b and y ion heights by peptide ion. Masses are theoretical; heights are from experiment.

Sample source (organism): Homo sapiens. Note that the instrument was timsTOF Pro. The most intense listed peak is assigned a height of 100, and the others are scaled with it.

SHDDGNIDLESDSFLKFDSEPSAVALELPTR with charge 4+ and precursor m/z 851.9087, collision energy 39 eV
340.125	67	b3
373.219	72	y3
486.303	62	y4
577.332	87	y11++
615.346	50	y5
626.216	49	b6
728.430	58	y6
739.301	46	b7
766.810	85	b14++
799.467	74	y7
854.328	10	b8
880.465	69	y16++
898.536	9	y8
967.412	17	b9
969.573	34	y9
1056.605	47	y10
1061.964	74	b19++
1096.454	77	b10
1111.571	61	y20++
1126.485	100	b20++
1254.046	54	b23++
1339.099	64	b25++

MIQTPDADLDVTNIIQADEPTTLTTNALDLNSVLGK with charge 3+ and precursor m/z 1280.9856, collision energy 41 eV
204.134	48	y2
317.218	52	y3
416.287	43	y4
474.238	74	b4
503.319	54	y5
617.362	36	y6
729.912	59	y14++
730.446	33	y7
845.473	47	y8
879.486	100	y17++
944.007	48	y18++
958.557	29	y9
985.466	29	b9
1001.521	53	y19++
1037.039	48	y20++
1100.493	23	b10
1101.068	27	y21++
1143.637	23	y11
1157.610	25	y22++
1244.684	36	y12
1300.609	56	b12
1345.732	36	y13
1371.232	43	y26++
1527.736	13	b14
1640.820	24	b15

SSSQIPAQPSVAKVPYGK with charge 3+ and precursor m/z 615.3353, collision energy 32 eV
367.198	67	y3
390.162	79	b4
464.250	49	y4
503.246	100	b5
523.306	67	y10++
587.335	54	y11++
622.854	34	y12++
671.380	82	y13++
727.922	56	y14++
762.451	23	y7
791.951	63	y15++
861.519	34	y8
948.551	38	y9
1045.604	40	y10

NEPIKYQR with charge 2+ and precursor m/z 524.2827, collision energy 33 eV
244.093	53	b2
341.146	24	b3
466.241	62	y3
594.336	60	y4
707.420	42	y5
804.473	100	y6

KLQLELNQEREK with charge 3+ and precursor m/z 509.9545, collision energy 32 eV
370.245	100	b3
432.257	68	y3
483.329	43	b4
561.299	62	y4
612.372	59	b5
643.839	70	y10++
689.358	67	y5
725.456	52	b6
803.401	54	y6
916.485	43	y7
1045.527	31	y8
1158.611	48	y9

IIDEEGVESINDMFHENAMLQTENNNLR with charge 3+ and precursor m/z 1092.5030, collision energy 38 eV
227.175	23	b2
342.202	34	b3
471.245	28	b4
551.286	51	y9++
600.288	100	b5
630.332	53	y5
657.309	51	b6
756.377	32	b7
885.420	69	b8
988.481	5	y8
1022.452	50	b18++
1087.972	15	b19++
1095.986	39	y18++
1101.565	33	y9
1152.528	12	y19++
1196.044	27	y20++
1208.543	42	b21++
1260.566	5	y21++